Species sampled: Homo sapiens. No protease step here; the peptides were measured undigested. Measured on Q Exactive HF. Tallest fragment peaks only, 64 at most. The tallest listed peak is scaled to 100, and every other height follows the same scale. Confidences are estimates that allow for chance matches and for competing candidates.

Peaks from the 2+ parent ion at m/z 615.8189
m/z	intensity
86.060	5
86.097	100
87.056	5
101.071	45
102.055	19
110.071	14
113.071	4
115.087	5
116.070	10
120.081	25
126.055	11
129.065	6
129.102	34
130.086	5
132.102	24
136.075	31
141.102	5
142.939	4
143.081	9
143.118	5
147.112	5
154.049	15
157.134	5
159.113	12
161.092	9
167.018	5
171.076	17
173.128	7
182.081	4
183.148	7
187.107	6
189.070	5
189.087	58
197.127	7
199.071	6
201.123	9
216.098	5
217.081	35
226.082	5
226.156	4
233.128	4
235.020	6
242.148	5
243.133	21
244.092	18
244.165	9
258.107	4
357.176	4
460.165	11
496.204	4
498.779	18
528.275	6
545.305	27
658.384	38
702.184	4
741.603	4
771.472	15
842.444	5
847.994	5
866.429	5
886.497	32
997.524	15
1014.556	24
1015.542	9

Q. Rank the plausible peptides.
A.
1. SEQDILRQEL, 99%

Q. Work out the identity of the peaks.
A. 132.102 (y1); 545.305 (y4); 658.384 (y5); 771.472 (y6); 886.497 (y7); 1014.556 (y8); 217.081 (b2); 460.165 (b4); 243.133 (y2-H2O); 528.275 (y4-NH3); 997.524 (y8-NH3); 498.779 (y8-H2O 2+); 199.071 (b2-H2O); 189.087 (a2); 216.098 (int. QD-CO); 244.092 (int. QD); 258.107 (int. EQ); 357.176 (int. QDI); 86.097 (imm(L/I)); 101.071 (imm(Q)); 102.055 (imm(E))